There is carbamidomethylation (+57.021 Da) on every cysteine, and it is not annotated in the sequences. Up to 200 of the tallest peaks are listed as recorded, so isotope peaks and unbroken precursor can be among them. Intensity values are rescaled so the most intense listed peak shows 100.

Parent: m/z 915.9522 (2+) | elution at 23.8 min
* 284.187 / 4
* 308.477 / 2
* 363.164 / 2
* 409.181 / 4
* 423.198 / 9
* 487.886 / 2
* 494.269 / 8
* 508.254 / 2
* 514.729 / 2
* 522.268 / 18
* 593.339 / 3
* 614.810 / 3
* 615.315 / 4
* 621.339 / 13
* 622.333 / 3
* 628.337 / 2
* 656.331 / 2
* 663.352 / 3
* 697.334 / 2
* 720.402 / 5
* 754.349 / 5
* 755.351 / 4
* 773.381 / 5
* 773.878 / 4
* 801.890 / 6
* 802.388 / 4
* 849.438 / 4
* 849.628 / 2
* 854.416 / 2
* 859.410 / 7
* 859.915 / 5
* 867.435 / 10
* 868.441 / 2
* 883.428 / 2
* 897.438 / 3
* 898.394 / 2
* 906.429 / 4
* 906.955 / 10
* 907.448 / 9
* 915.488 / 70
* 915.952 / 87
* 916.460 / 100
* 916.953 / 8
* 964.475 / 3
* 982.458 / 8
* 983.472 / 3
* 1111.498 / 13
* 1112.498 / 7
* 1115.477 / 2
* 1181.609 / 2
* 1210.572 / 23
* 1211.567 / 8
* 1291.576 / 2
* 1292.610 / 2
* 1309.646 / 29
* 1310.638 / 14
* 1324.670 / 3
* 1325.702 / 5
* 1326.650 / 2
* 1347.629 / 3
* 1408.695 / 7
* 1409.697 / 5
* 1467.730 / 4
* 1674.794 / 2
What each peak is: 697.334 y(6); 754.349 y(7) +G; 867.435 y(8) +L; 982.458 y(9) +D; 1111.498 y(10) +E; 1210.572 y(11) +V; 1309.646 y(12) +V; 1408.695 y(13) +V; 773.381 y(14)^2 +H; 801.890 y(15)^2 +G; 859.410 y(16)^2 +N[Deamidated]; 423.198 b(4); 522.268 b(5) +V; 621.339 b(6) +V; 720.402 b(7) +V; 849.438 b(8) +E; 964.475 b(9) +D; 1292.610 y(12)-17; 494.269 a(5); 593.339 a(6); 906.955 prec-18^2; 915.952 prec^2; 409.181 int N[Deamidated]GHV; 755.351 y(7) isotope; 773.878 y(14)^2 isotope; 802.388 y(15)^2 isotope; 859.915 y(16)^2 isotope; 868.441 y(8) isotope; 916.460 prec^2 isotope; 916.953 prec^2 2nd isotope; 1112.498 y(10) isotope; 1211.567 y(11) isotope; 1409.697 y(13) isotope
Proposed peptides:
1) LN[Deamidated]GHVVVEDLGSYNGTR (98%)
Calculated mass: 1829.8908 Da | Mass error: -0.5 ppm | Intensity explained: 71% | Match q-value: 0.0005 | Observed mass: 1829.890 Da

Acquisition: The origin of the sample is Myxococcus xanthus. For digestion, trypsin was used. The spectra come from Orbitrap Exploris 480, and fragmentation was by HCD.